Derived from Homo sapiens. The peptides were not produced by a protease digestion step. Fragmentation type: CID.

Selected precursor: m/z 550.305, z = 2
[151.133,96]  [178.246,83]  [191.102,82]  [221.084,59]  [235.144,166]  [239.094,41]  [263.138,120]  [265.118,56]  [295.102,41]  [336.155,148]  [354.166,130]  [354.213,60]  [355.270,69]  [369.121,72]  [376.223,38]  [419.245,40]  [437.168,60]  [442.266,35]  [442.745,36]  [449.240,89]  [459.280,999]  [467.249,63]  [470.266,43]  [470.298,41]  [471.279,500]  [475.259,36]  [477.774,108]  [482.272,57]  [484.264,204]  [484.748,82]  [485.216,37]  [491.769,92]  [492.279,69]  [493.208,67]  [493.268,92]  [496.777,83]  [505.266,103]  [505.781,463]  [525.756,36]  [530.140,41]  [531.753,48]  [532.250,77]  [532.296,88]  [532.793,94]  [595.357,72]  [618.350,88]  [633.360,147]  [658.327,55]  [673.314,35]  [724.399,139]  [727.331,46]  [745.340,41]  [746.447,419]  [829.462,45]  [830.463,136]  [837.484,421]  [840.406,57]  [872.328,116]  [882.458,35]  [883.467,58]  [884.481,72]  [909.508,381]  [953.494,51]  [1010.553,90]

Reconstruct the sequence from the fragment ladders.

The 2+ precursor ion, m/z 550.305, has neutral mass 1098.595 Da.

The y-ion series, read from the C-terminus, with a start of 19.018 (water plus a proton):
y2 191.102: +172.084 = tentatively A + T, order unknown
y3 354.166: +163.064 = Y
y4 467.249: +113.083 = L/I
y6 745.340: +278.091 = tentatively D + Y, or F + M, or M + M(+15.99), order unknown
Mass difference, last y ion to MH+: 354.26 = residues left unassigned

The b-ion series, read from the N-terminus, with a start of 1.007 (one proton):
b? 355.270: +354.263 = residues left unassigned
b? 470.298: +115.028 = D
b? 633.360: +163.062 = Y
b? 746.447: +113.087 = L/I
b? 909.508: +163.061 = Y
b? 1010.553: +101.045 = T
Last b ion to MH+ minus water: 71.04 = A

Together the steps give {354.263}DYLYTA, with each open stretch written as its mass. Any L could be I.

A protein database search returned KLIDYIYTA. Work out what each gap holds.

Gap 354.263 -> KLI (354.263)
Whole peptide: calculated 1098.596 Da, measured 1098.595.

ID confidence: 0.99
Labelled peaks:
  505.781 b8(2+)
  746.447 b6
  909.508 b7
  336.155 y3-18
  633.360 b5
  354.166 y3
  505.266 LIDY internal
  1010.553 b8
  449.240 y4-18
  496.777 b8-18(2+)
  191.102 y2
  355.270 b3
  467.249 y4
  840.406 y7-18
  953.494 y8-18
  727.331 y6-18
  470.298 b4
  745.340 y6